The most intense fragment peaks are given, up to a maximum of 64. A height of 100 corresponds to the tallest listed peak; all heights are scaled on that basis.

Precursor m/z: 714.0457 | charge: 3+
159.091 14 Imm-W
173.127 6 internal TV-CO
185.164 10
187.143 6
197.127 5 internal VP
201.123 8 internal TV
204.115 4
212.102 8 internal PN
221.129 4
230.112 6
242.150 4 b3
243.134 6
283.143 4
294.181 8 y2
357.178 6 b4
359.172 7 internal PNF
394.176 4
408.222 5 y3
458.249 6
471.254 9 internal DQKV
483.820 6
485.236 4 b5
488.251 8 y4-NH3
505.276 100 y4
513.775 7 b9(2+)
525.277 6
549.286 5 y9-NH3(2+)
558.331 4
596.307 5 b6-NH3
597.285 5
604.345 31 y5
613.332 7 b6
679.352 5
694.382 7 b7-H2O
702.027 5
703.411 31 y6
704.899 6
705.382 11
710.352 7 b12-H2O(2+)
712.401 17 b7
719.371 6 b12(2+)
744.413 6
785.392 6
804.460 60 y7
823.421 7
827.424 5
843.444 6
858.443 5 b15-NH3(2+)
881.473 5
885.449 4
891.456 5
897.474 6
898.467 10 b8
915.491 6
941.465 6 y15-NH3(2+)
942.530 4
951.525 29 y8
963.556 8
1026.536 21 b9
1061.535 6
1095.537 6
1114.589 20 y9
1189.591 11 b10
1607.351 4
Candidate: AGLDQKVWQYFTVVPNFK [0.99]
Mods: none
Precursor mass error: -0.0 ppm
Share of listed intensity explained: 72%
Bond coverage: 14 of 17
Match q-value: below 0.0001
Protein: GMP synthase (glutamine-hydrolyzing) (guaA, C0D658)
Residues: 350-367
Organism: [Clostridium] asparagiforme
Neutral mass: 2139.115 Da

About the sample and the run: Experimental condition: material: cell lysate; treatment: vehicle (DMSO); time: 4 h. Digestion was done with trypsin. The peptides were measured on Orbitrap Fusion.